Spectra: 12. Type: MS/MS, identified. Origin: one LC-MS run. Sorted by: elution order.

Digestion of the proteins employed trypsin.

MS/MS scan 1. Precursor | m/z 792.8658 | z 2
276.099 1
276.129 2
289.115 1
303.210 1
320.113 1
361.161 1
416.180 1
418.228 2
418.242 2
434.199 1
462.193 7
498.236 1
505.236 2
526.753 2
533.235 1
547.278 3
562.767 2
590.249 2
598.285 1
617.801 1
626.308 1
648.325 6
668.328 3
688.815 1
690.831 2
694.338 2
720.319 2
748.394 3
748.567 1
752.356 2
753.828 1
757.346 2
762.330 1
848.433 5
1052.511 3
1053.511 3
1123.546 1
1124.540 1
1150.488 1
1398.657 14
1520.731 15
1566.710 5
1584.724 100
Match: ADFGAAGM[Oxidation]TVTEDRK (confidence 99%)
Formula: C65H105N19O25S
Ion assignments:
276.099	internal AGM[Oxidation]
303.210	y2
418.242	y3
434.199	a5
462.193	b5
498.236	y8(2+)
505.236	a6
526.753	y9(2+)
533.235	b6
547.278	y4
590.249	b7
617.801	y12-NH3(2+)
626.308	y12(2+)
648.325	y5
690.831	y13-H2O(2+)
757.346	y14(2+)
848.433	y7
1052.511	y9
1053.511	y9 13C
1123.546	y10
1124.540	y10 13C
1398.657	y13
1584.724	precursor

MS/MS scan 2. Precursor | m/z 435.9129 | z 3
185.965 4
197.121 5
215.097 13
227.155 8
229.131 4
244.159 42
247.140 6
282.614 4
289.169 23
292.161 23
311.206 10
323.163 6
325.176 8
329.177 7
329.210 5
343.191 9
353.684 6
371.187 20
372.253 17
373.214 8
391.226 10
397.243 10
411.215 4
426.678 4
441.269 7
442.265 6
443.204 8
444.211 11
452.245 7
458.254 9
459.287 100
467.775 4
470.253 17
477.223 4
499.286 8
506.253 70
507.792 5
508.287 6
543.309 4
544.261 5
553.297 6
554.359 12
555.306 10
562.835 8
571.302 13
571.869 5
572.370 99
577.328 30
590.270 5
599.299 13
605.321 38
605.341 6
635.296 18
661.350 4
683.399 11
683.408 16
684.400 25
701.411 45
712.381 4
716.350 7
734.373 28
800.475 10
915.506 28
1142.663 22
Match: YKVDVELSKPK (confidence 99%)
Formula: C60H100N14O18
Ion assignments:
244.159	y2
292.161	b2
343.191	internal KVD
372.253	y3
373.214	b3-H2O
391.226	b3
442.265	y4-NH3
458.254	y8(2+)
459.287	y4
506.253	b4
507.792	y9(2+)
554.359	y5-H2O
562.835	y10-H2O(2+)
571.302	b10-H2O(2+)
572.370	y5
577.328	a5
605.321	b5
683.408	y6-H2O
701.411	y6
716.350	b6-H2O
800.475	y7
915.506	y8
1142.663	y10

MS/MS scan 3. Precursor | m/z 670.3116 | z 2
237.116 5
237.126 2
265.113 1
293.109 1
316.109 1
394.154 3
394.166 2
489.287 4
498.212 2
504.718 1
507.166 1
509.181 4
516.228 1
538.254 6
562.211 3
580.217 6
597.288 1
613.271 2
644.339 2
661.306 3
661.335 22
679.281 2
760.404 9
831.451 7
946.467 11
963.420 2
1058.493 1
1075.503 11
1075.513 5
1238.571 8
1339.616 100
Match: TYEDAVGDRWK (confidence 99%)
Formula: C59H86N16O20
Ion assignments:
237.126	a2
265.113	b2
293.109	internal YE
316.109	internal EDA
394.166	b3
489.287	y3
509.181	b4
538.254	y9(2+)
562.211	b5-H2O
580.217	b5
661.306	precursor-H2O(2+)
661.335	y5
679.281	b6
760.404	y6
831.451	y7
946.467	y8
1058.493	y9-NH3
1075.513	y9
1238.571	y10
1339.616	precursor

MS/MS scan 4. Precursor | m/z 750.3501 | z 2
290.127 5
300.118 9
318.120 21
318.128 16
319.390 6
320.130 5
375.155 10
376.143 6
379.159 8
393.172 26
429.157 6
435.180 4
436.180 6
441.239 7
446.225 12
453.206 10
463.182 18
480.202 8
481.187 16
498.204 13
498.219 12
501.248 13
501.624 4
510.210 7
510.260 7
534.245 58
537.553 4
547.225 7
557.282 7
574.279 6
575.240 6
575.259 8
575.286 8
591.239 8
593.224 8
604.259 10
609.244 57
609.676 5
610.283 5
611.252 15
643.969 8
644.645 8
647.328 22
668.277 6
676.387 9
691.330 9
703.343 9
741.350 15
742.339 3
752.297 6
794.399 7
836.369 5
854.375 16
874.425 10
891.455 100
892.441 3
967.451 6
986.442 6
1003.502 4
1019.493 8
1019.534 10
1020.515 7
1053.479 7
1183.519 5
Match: TDTYQPFISENGK (confidence 99%)
Formula: C66H98N16O24
Ion assignments:
290.127	a3
300.118	b3-H2O
318.128	b3
393.172	internal TYQ
446.225	y8(2+)
463.182	b4-H2O
481.187	b4
501.248	y9-H2O(2+)
510.260	y9(2+)
534.245	y5
574.279	internal PFISE
591.239	b5-H2O
609.244	b5
647.328	y6
691.330	y12-NH3(2+)
741.350	precursor-H2O(2+)
794.399	y7
874.425	y8-NH3
891.455	y8
1019.534	y9
1053.479	b9

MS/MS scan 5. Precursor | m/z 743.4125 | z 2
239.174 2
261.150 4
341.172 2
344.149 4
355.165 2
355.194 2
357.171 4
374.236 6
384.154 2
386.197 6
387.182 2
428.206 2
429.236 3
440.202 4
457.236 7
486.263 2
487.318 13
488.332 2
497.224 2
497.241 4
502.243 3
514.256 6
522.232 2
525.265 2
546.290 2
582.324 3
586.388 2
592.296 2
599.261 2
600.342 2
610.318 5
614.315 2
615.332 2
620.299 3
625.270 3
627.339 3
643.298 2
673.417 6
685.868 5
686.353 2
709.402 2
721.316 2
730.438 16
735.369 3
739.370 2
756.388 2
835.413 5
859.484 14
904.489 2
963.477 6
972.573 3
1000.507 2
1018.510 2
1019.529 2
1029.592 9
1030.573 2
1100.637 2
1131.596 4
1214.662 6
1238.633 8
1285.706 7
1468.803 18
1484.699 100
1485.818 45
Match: ISANAGLEGSVIINK (confidence 99%)
Formula: C64H112N18O22
Ion assignments:
261.150	y2
357.171	internal GLEG
374.236	y3
386.197	b4
387.182	internal LEGS
440.202	b5-NH3
457.236	b5
486.263	a6
487.318	y4
497.224	b6-NH3
514.256	b6
586.388	y5
610.318	b7-NH3
627.339	b7
673.417	y6
730.438	y7
756.388	b8
859.484	y8
972.573	y9
1029.592	y10
1100.637	y11
1214.662	y12
1285.706	y13
1485.818	precursor

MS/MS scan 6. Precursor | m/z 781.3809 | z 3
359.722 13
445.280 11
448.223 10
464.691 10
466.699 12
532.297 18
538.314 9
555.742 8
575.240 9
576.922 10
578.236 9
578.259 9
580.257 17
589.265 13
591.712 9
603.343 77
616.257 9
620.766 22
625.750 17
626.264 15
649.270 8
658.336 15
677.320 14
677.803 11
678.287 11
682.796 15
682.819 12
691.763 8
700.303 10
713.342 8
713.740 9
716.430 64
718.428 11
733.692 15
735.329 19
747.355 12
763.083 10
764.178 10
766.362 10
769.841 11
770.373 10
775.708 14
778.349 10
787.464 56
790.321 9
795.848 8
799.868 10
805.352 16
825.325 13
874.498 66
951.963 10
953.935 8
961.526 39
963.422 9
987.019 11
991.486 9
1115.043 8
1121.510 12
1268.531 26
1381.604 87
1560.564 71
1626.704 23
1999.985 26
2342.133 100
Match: IDNPNTHGTGC[Carbamidomethyl]TLSSAIASNLAK (confidence 90%)
Formula: C96H160N30O36S
Ion assignments:
445.280	y4
575.240	b11-H2O(2+)
603.343	y6
626.264	b12-NH3(2+)
682.796	b13-NH3(2+)
716.430	y7
769.841	b15-NH3(2+)
775.708	precursor-NH3(3+)
778.349	b15(2+)
787.464	y8
805.352	b16-NH3(2+)
874.498	y9
951.963	y19(2+)
961.526	y10
991.486	y20-H2O(2+)
1115.043	y22(2+)
1268.531	b12
1381.604	b13
1626.704	b16
1999.985	y20
2342.133	precursor

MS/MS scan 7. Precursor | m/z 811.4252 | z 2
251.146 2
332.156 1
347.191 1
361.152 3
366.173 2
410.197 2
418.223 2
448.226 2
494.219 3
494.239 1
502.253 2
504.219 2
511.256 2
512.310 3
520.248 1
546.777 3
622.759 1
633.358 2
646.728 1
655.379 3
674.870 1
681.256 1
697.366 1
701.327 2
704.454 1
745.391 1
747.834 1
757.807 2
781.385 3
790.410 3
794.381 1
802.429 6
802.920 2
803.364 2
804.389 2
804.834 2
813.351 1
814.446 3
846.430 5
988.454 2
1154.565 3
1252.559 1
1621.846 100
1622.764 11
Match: HLDQAVIENALAAEK (confidence 90%)
Formula: C70H116N20O24
Ion assignments:
251.146	b2
347.191	y3
366.173	b3
418.223	y4
494.239	b4
802.429	precursor-H2O(2+)
802.920	precursor-NH3(2+)

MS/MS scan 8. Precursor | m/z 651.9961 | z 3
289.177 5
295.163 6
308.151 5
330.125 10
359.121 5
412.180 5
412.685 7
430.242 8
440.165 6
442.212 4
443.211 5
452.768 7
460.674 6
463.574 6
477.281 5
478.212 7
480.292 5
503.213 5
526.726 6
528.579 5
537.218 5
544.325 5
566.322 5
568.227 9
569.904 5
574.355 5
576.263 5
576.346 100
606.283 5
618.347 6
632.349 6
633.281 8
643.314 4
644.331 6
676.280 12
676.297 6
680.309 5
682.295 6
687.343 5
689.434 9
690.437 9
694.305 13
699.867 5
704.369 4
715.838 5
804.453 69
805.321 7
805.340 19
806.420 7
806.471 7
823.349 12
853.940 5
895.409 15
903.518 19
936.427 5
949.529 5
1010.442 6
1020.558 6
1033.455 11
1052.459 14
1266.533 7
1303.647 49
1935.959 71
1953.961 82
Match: ETDKGYELDVDLPGFKK (confidence 90%)
Formula: C88H136N20O30
Ion assignments:
412.180	b7(2+)
430.242	internal PGFK
443.211	internal LDVD
566.322	y10(2+)
576.346	y5
633.281	b11(2+)
676.297	b6-H2O
689.434	y6
694.305	b6
804.453	y7
805.340	b7-H2O
823.349	b7
853.940	y15-NH3(2+)
903.518	y8
936.427	b8
1033.455	b9-H2O

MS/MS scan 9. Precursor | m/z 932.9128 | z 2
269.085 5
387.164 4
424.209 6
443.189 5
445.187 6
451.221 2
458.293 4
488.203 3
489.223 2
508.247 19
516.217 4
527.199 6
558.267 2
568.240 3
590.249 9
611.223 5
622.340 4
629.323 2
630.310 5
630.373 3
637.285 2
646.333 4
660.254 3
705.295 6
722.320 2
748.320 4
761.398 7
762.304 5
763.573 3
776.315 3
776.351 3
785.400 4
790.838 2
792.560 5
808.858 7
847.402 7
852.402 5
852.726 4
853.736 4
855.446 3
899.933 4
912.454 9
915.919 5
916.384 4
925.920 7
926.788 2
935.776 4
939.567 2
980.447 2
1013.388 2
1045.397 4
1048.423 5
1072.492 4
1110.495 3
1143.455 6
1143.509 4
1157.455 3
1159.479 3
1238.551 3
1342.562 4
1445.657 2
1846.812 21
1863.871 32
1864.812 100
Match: FTGNNTSAC[Carbamidomethyl]GFSIGFER (confidence 99%)
Formula: C80H117N23O27S
Ion assignments:
451.221	y3
508.247	y4
516.217	b5-H2O
705.295	b7-NH3
722.320	b7
776.315	b8-NH3
808.858	y15(2+)
855.446	y7
912.454	y8
1072.492	y9
1143.509	y10
1157.455	b11
1445.657	y13
1864.812	precursor

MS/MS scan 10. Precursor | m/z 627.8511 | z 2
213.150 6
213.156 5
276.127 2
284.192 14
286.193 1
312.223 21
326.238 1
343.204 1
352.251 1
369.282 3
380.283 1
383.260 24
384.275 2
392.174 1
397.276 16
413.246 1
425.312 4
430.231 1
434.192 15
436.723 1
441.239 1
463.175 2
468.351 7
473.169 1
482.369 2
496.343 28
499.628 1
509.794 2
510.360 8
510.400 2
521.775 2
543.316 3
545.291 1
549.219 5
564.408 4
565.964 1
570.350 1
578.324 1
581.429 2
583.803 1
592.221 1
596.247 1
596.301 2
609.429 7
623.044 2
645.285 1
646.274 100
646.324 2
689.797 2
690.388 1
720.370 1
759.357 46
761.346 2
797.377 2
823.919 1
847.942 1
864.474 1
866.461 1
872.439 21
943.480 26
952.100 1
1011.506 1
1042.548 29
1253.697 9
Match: VIVALLPDSGDR (confidence 99%)
Formula: C55H95N15O18
Ion assignments:
213.156	b2
284.192	internal IVA
312.223	b3
383.260	b4
397.276	internal IVAL
434.192	y4
436.723	y8(2+)
468.351	a5
496.343	b5
521.775	y10(2+)
549.219	y5
578.324	y11(2+)
581.429	a6
609.429	b6
646.274	y6
759.357	y7
872.439	y8
943.480	y9
1042.548	y10

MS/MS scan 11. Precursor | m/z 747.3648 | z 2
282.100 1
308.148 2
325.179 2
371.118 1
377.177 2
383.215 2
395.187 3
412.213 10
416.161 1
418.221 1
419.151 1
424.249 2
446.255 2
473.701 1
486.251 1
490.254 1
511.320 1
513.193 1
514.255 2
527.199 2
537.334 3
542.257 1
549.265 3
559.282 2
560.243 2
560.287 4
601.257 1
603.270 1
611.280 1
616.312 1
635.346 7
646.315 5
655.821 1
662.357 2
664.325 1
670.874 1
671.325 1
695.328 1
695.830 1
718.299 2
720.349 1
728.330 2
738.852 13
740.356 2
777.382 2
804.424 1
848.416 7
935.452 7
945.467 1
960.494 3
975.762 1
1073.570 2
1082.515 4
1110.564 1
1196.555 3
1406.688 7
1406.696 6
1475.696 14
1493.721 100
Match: SPLNFSADLMEAAK (confidence 99%)
Formula: C65H104N16O22S
Ion assignments:
395.187	b4-NH3
412.213	b4
542.257	b5-NH3
549.265	y5
559.282	b5
646.315	b6
662.357	y6
695.328	y13-NH3(2+)
695.830	y13-NH3(2+) 13C
738.852	precursor-NH3(2+)
777.382	y7
848.416	y8
935.452	y9
945.467	b9
1082.515	y10
1196.555	y11
1406.696	y13
1493.721	precursor

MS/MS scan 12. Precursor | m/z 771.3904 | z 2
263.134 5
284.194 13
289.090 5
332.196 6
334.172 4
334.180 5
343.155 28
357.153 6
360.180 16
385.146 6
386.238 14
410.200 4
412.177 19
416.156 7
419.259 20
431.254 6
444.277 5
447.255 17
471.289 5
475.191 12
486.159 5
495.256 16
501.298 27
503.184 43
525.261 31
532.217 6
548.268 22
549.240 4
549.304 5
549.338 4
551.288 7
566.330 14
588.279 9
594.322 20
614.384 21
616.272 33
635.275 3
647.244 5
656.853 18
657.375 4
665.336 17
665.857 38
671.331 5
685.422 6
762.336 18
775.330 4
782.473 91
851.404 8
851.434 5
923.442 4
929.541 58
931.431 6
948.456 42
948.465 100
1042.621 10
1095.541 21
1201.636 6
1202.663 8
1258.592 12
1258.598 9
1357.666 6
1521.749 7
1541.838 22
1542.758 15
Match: LAVYFPWNYNVR (confidence 99%)
Formula: C76H104N18O17
Ion assignments:
284.194	b3
334.172	internal AVY
419.259	a4
447.255	b4
548.268	y8(2+)
551.288	y4
566.330	a5
594.322	b5
665.336	y5
851.404	y6
931.431	y7-NH3
948.465	y7
1095.541	y8
1258.598	y9
1357.666	y10